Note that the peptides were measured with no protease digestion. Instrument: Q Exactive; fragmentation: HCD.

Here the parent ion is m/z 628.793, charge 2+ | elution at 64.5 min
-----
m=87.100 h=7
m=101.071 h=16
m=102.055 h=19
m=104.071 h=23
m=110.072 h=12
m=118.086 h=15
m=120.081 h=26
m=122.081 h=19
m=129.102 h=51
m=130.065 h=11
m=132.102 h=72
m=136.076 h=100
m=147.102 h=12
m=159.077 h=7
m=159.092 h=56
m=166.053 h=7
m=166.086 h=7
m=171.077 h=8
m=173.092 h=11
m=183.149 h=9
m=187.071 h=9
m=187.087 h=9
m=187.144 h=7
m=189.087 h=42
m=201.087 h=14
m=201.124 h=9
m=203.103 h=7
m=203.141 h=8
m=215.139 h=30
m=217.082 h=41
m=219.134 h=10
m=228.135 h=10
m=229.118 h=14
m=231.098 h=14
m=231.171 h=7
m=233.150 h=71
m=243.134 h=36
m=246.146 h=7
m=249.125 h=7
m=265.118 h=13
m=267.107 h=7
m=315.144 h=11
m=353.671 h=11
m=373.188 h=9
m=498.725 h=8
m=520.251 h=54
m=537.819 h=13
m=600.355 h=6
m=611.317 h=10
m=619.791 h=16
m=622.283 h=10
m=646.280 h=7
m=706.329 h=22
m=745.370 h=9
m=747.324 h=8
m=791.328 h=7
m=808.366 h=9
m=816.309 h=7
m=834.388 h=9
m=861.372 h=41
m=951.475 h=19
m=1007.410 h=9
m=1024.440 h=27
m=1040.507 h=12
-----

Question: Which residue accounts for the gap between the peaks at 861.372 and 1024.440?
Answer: Subtraction gives 163.068, which matches the residue mass of tyrosine (Y) (163.063).

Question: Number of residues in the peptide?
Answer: Its length is 10 residues.

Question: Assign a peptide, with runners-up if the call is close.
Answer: SEWKDTNYTL
Confidence in the match: 99%
Alternatives: none in contention

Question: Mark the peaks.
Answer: 102.06 (immonium E); 132.10 (y1); 136.08 (immonium Y); 159.09 (immonium W); 189.09 (a2); 215.14 (y2-H2O); 217.08 (b2); 233.15 (y2); 265.12 (internal-YT); 619.79 (precursor-H2O 2+); 646.28 (b5); 747.32 (b6); 861.37 (b7); 1007.41 (b8-NH3); 1024.44 (b8); 1040.51 (y8)